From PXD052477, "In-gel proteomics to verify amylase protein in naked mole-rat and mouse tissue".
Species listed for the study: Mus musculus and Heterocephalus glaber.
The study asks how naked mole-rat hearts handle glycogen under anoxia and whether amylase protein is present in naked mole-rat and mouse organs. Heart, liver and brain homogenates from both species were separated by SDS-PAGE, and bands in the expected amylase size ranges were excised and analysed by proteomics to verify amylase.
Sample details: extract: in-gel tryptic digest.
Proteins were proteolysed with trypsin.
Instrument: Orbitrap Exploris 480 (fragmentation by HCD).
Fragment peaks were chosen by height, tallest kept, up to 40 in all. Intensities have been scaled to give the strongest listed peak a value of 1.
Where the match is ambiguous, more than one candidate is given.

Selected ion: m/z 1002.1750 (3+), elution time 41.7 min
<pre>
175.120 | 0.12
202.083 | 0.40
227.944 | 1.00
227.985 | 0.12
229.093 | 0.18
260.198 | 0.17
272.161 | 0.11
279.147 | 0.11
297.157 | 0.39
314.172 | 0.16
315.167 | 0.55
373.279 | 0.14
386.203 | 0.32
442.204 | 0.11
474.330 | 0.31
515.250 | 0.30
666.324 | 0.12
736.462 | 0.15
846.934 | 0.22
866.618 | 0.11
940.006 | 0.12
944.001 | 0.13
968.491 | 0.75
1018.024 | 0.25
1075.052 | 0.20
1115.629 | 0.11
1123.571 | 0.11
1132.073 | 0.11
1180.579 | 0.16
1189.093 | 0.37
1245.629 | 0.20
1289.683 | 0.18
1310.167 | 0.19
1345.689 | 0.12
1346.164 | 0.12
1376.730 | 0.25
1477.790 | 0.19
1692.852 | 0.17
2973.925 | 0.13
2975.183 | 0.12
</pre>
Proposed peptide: NSIAELNNNVGSVSQTSSSNHQYVTLLK
Certainty: almost certain
Calculated monoisotopic mass: 3003.4898 Da
Precursor mass error: +4.5 ppm
Bonds covered: 18 of 27
Observed mass: 3003.503 Da
Peaks accounted for: 260.198 = y_2, 373.279 = y_3, 474.330 = y_4, 736.462 = y_6, 1115.629 = y_9, 1289.683 = y_11, 1376.730 = y_12, 1477.790 = y_13, 1692.852 = y_15, 846.934 = y_15^2, 968.491 = y_18^2, 1018.024 = y_19^2, 1075.052 = y_20^2, 1132.073 = y_21^2, 1189.093 = y_22^2, 1245.629 = y_23^2, 1310.167 = y_24^2, 1345.689 = y_25^2, 202.083 = b_2, 315.167 = b_3, 386.203 = b_4, 515.250 = b_5, 1123.571 = y_21-NH3^2, 1180.579 = y_22-NH3^2, 297.157 = b_3-H2O, 229.093 = internal NN, 272.161 = internal SIA, 314.172 = internal IAE, 442.204 = internal NNNV